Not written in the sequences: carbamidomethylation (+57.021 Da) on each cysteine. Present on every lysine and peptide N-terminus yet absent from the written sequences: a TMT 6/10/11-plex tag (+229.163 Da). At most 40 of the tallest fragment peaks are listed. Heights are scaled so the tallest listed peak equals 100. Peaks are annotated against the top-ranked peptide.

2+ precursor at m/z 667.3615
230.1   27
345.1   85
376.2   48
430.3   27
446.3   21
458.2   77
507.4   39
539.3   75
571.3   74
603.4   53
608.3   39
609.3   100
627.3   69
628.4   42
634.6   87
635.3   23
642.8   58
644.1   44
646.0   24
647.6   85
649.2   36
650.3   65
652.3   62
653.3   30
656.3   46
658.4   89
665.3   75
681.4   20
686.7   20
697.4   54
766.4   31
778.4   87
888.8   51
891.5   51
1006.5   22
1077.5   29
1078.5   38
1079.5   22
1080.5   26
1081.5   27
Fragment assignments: b1 = 345.1 | y1 = 376.2 | a2 = 430.3 | y6-H3PO4++ = 446.3 | b2 = 458.2 | y2 = 539.3 | b3 = 571.3 | y3-H3PO4 = 608.3 | precursor-H2O++ = 658.4 | y4-H3PO4 = 665.3 | b5-H3PO4 = 697.4 | y5-H3PO4 = 778.4 | y6-H3PO4 = 891.5
Peptide candidates:
- DIIGS[Phospho]YK (0.99)
Matched intensity: 41% | Backbone bonds with an ion: 5 of 6 | Order not shown by the fragments: G4-S5

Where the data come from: The sample under study is from Homo sapiens. Sample details: material: liver biopsy; clinical group: chronic hepatitis C virus infection; treatment: before and after direct-acting antiviral therapy mixed in TMT plex. Instrument of acquisition: Orbitrap Fusion. Fragment m/z values are accurate only to about 0.5.